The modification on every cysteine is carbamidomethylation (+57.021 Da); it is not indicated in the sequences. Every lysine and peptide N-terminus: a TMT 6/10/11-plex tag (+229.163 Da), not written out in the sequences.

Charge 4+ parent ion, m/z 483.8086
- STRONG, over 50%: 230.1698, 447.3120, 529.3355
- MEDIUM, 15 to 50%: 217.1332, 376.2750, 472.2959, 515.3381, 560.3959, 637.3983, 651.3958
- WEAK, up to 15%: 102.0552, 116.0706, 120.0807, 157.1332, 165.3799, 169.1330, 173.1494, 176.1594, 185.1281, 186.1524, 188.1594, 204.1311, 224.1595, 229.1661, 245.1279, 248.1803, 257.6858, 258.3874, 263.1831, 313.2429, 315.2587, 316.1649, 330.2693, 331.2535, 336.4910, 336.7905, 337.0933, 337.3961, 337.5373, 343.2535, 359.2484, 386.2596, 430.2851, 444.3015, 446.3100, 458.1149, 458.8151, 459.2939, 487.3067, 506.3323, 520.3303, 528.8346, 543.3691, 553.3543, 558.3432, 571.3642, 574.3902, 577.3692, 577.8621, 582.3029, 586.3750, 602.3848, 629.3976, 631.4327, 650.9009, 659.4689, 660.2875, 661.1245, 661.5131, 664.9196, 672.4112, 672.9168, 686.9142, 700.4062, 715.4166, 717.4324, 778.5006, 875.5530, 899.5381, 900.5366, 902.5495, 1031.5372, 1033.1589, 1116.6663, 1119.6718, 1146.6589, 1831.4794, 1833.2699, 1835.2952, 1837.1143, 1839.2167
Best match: IEVEKPFAIAK
Chance of being right: 0.99
Chemical formula: C83[13C]12H157N16[15N]3O22
Calculated monoisotopic mass: 1931.2064 Da
Precursor error: -0.6 ppm
Bonds covered: 10 of 10
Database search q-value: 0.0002
Protein's organism: Mus musculus
Assignments: imm(E) at 102.0552, imm(F) at 120.0807, int AI-CO at 157.1332, int AI at 185.1281, int PF-CO at 217.1332, y2++ at 224.1595, cleaved tag at 230.1698, int PF at 245.1279, a1 at 315.2587, int PFA at 316.1649, b1 at 343.2535, y1-NH3 at 359.2484, y1 at 376.2750, y2-NH3 at 430.2851, a2 at 444.3015, y2 at 447.3120, b2 at 472.2959, int EK at 487.3067, b5-H2O++ at 520.3303, b5++ at 529.3355, a3 at 543.3691, b3-H2O at 553.3543, y3 at 560.3959, b3 at 571.3642, b6++ at 577.8621, int VEK at 586.3750, int KPF at 602.3848, y4 at 631.4327, b7++ at 651.3958, a4 at 672.4112, y8-NH3++ at 672.9168, b8++ at 686.9142, b4 at 700.4062, int EVEK at 715.4166, y5 at 778.5006, y6 at 875.5530

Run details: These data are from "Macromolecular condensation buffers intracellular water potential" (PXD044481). The sample is from Mus musculus. Experimental condition: material: primary lung fibroblasts; tmt channels: control, hypoosmotic, hyperosmotic, low temperature, high temperature (duplicates) mixed in one run. The enzyme used for digestion was trypsin. Instrument used: Q Exactive. Fragmentation used: HCD.